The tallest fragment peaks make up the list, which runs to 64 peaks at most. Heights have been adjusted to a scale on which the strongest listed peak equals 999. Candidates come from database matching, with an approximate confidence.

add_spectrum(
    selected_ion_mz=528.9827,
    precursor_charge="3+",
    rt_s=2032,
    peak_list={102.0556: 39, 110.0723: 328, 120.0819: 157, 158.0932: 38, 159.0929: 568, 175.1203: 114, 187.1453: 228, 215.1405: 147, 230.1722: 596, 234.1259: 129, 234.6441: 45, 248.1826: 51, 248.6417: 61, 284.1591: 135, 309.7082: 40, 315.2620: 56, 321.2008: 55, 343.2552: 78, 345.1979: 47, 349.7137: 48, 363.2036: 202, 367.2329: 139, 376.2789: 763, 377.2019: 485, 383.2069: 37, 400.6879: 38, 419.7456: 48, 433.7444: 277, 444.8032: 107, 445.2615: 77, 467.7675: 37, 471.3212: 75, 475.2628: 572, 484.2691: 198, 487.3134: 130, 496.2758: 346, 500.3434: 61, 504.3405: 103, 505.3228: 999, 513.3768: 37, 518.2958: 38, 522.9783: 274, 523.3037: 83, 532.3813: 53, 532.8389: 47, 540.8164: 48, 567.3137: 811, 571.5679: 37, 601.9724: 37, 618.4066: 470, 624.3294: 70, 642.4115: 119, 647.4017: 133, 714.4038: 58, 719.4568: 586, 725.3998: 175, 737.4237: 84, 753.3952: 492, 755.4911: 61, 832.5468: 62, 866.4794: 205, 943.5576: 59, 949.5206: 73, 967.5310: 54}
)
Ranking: {"[TMT6plex]-HEAWITLEK[TMT6plex]": "50%", "[TMT6plex]-HEAWLTLEK[TMT6plex]": "50%"}
Measured neutral mass: 1583.926 Da
Assignments (top candidate): 376.28 y1 | 505.32 y2 | 618.41 y3 | 309.71 y3++ | 719.46 y4 | 832.55 y5 | 367.23 b1 | 496.28 b2 | 248.64 b2++ | 567.31 b3 | 284.16 b3++ | 753.40 b4 | 377.20 b4++ | 866.48 b5 | 433.74 b5++ | 967.53 b6 | 484.27 b6++ | 540.82 b7++ | 487.31 y2-H2O | 949.52 b6-H2O | 475.26 b6-H2O++ | 725.40 a4 | 522.98 prec-H2O+++ | 523.30 prec-NH3+++ | 187.15 int(IT-CO) | 215.14 int(IT) | 102.06 imm(E) | 110.07 imm(H) | 159.09 imm(W) | 230.17 tag ion

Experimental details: Digest: trypsin. Tandem mass spectra were obtained by HCD.